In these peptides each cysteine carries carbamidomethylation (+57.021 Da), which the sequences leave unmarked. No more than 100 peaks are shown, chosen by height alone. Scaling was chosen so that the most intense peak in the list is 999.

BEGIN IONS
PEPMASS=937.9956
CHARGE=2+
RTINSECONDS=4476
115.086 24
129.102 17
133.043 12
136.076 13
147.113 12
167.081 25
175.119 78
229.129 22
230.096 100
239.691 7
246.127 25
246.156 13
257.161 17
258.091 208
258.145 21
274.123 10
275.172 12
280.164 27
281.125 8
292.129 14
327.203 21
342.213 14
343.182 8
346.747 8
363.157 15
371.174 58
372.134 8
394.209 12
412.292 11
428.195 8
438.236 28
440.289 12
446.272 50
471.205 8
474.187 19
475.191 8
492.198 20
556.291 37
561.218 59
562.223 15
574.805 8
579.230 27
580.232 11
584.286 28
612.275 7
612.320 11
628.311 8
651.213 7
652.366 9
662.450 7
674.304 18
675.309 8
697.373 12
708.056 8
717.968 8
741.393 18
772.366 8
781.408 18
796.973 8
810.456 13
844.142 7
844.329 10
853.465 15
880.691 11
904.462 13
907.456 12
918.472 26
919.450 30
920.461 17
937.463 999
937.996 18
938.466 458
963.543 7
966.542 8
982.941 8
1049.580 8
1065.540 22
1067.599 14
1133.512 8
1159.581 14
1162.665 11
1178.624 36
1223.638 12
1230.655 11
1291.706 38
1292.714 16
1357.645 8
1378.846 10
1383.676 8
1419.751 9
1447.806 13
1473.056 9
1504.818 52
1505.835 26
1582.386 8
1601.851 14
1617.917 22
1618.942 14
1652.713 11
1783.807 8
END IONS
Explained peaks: 129.102 y1-H2O+, 136.076 imm(Y), 147.113 y1+, 257.161 y2-H2O+, 258.145 y2-NH3+, 275.172 y2+, 438.236 y3+, 612.320 b11++, 652.366 y5+, 781.408 y6+, 918.472 y7+, 1065.540 y8+, 1178.624 y9+, 1223.638 b11+, 1291.706 y10+, 1292.714 y10+ 13C, 1419.751 b13-H2O+, 1447.806 y12+, 1504.818 y13+, 1617.917 y14+
Interpretation: [+42.0106]-QSIGGVILFHETLYQK
Estimated probability: 0.90
Close rivals: none
Theoretical neutral mass: 1873.9938 Da; Mass error: -9.1 ppm; Intensity explained: 12%; Bonds covered: 12 of 15; Protein: Fructose-bisphosphate aldolase B (ALDOB, P05062); Protein positions: 72-87; Species: Homo sapiens; Measured neutral mass: 1873.977 Da; Residues the ladder does not order: Q1-S2, G5-V6, T12-L13

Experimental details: organism=Homo sapiens. Acquired with HCD fragmentation.